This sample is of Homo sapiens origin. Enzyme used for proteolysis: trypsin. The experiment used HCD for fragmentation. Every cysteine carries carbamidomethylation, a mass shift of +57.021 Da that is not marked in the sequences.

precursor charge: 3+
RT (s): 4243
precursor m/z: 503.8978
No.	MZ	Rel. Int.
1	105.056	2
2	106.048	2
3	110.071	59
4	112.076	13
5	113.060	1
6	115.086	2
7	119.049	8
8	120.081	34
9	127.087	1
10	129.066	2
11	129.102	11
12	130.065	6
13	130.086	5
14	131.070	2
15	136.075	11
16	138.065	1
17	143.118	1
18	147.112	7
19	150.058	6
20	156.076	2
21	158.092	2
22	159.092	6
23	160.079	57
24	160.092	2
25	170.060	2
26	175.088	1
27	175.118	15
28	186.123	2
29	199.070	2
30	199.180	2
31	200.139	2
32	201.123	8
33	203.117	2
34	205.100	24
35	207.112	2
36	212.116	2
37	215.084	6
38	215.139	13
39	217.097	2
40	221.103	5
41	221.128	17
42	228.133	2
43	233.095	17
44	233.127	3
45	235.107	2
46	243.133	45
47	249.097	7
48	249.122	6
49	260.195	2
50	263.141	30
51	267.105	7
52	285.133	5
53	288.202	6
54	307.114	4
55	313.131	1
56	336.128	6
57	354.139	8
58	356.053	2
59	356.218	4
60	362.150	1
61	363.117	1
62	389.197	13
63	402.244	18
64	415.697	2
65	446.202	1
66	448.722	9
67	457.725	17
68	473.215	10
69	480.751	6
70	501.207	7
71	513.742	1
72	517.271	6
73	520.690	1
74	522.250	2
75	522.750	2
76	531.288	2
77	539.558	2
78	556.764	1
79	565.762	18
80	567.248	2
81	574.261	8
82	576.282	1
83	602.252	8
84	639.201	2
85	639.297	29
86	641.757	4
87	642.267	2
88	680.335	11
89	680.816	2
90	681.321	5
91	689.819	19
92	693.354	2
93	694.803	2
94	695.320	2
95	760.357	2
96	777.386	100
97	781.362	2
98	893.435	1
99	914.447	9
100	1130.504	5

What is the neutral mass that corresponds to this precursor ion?
Applying (m/z − 1.00728) × 3 yields 1508.672 Da.

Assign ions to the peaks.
[(777.39, "y6+"), (110.07, "immonium H"), (120.08, "immonium F"), (639.30, "y10++"), (205.10, "a2+"), (689.82, "y11++"), (402.24, "y3+"), (565.76, "y9++"), (221.13, "int. TF-CO"), (233.10, "b2+"), (457.73, "y7++"), (175.12, "y1+"), (389.20, "y6++"), (136.08, "immonium Y"), (680.34, "y5+"), (914.45, "y7+"), (354.14, "int. SEH"), (267.11, "int. EH"), (501.21, "int. FSEH"), (249.10, "int. EH-H2O"), (517.27, "y4+"), (249.12, "int. TF"), (336.13, "int. SEH-H2O"), (288.20, "y2+"), (215.08, "b2-H2O+"), (760.36, "y6-NH3+"), (200.14, "int. NL-CO"), (228.13, "int. NL"), (217.10, "int. FS-H2O"), (235.11, "int. FS"), (158.09, "y1-NH3+"), (522.75, "y8++ iso1"), (680.82, "y11-H2O++"), (207.11, "int. FS-CO"), (522.25, "y8++"), (362.15, "b3-H2O+")]

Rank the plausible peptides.
MTFSEHPYN[Deamidated]NLR
Confidence in the match: near certain

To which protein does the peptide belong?
Cyclin-dependent kinase 11A (CDK11A, Q9UQ88), residues 662 to 673 (other genes whose proteins hold it: 1).

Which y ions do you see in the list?
y1, y2, y3, y4, y5, y6, y7, y8, y9, y10 and y11.

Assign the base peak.
m/z 777.386 is due to y6+, that is, the last 6 residues (PYNNLR), charge 1+.

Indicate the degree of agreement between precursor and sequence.
theoretical_mz=503.8979; error=-0.2 ppm.